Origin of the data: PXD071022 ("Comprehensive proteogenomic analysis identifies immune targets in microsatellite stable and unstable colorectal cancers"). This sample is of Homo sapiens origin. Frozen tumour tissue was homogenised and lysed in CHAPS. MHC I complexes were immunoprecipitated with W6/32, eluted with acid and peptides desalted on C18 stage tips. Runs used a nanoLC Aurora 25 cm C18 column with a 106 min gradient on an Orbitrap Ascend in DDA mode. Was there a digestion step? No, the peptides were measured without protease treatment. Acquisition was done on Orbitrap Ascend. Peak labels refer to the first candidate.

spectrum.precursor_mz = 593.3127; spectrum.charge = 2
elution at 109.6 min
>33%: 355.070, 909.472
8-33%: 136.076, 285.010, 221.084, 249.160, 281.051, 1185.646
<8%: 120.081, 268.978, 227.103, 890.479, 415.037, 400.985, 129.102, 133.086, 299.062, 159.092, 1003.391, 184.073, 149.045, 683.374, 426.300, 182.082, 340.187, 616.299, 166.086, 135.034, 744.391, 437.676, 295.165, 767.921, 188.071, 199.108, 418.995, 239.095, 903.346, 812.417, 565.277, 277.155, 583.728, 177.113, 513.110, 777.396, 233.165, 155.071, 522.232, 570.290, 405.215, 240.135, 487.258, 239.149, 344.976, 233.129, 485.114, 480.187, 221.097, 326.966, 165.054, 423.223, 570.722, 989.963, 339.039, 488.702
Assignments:
mz,ion
120.081,Imm-F
136.076,Imm-Y
166.086,y1
249.160,a2
277.155,b2
340.187,int(PEI)
405.215,y3-H2O
423.223,y3
570.290,y4
616.299,int(PEIFE)
683.374,y5
744.391,int(PEIFEK)
812.417,y6
909.472,y7
Candidates, best first:
1. LYPEIFEKF	0.99
Formula: C60H84N10O15
Monoisotopic mass: 1184.6118 Da
Backbone bonds with an ion: 6 of 8
Species: Homo sapiens
Neutral mass: 1184.611 Da